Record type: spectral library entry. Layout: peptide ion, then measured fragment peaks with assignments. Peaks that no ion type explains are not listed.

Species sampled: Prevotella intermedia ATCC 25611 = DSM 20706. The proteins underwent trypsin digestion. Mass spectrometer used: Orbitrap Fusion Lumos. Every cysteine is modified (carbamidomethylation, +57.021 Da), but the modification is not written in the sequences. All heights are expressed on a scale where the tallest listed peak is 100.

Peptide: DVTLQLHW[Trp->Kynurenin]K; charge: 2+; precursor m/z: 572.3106
86.096: 8 imm L/I / 101.071: 4 imm Q / 110.071: 5 imm H
129.102: 7 y1-18 / 130.086: 4 y1-17 / 147.112: 9 y1
173.128: 4 int(VT-28) / 187.107: 100 a2 / 187.144: 16 int(TL-28)
201.123: 7 int(VT) / 215.102: 32 b2 / 215.139: 7 int(TL)
242.150: 3 int(LQ) / 251.150: 4 int(LH) / 288.155: 3 a3
298.140: 15 b3-18 / 316.150: 17 b3 / 320.160: 8 y2-17
328.141: 8 int(HW[Trp->Kynurenin]) / 337.187: 13 y2 / 343.198: 7 int(TLQ)
379.209: 5 int(QLH) / 411.224: 6 b4-18 / 414.738: 3 y6(2+)
429.235: 3 b4 / 441.225: 4 int(LHW[Trp->Kynurenin]) / 465.265: 15 y7(2+)
474.246: 22 y3 / 569.281: 3 int(QLHW[Trp->Kynurenin]) / 587.331: 14 y4
698.366: 11 y5-17 / 715.389: 20 y5 / 828.473: 20 y6
929.521: 42 y7
Assignment confidence: 90%

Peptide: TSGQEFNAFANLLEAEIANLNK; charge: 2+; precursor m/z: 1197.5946
120.081: 7 imm F / 129.102: 14 y1-18 / 147.113: 12 y1
189.086: 6 b2 / 261.155: 8 y2 / 299.171: 10 int(ANL)
314.171: 100 int(LEA) / 315.130: 11 int(GQE) / 333.157: 7 int(FNA)
374.167: 7 b4 / 374.239: 9 y3 / 462.202: 6 int(GQEF)
470.262: 13 int(NLLE) / 488.284: 14 y4 / 542.297: 7 y5-17
559.321: 17 y5 / 672.405: 12 y6 / 854.476: 9 y8-18
872.484: 14 y8 / 1001.522: 8 y9 / 1114.595: 7 y10
1341.744: 7 y12 / 1412.777: 10 y13 / 1559.858: 8 y14
Assignment confidence: 99%